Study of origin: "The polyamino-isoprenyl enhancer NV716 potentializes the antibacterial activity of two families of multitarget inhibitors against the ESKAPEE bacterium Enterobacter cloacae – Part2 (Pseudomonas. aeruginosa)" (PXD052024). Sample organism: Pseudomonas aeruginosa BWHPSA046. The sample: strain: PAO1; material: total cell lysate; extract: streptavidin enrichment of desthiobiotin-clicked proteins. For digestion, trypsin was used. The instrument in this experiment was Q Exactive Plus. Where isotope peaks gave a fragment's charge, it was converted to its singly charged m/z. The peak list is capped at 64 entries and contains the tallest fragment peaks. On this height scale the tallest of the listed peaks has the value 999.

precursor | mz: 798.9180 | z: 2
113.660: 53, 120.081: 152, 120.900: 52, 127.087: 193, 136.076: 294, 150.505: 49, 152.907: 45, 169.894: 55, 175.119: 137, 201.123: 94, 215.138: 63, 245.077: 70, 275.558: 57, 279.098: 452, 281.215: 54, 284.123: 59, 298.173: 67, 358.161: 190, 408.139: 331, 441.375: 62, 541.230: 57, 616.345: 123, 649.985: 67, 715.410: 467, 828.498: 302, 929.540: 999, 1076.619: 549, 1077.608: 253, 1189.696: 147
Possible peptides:
#1 YDELFTLVQAELR (prob. 99%)
Calculated mass: 1595.8195 Da
Matched intensity: 78%
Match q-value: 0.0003
Neutral mass: 1595.821 Da
Order not fixed by the main ion series: Y1-D2, Q9-L12
Interpreted peaks: 929.54: y8; 1076.62: y9; 715.41: y6; 279.10: b2; 408.14: b3; 828.50: y7; 136.08: Y immonium; 358.16: int. DEL; 120.08: F immonium; 1189.70: y10; 175.12: y1; 616.35: y5; 245.08: int. DE; 215.14: int. TL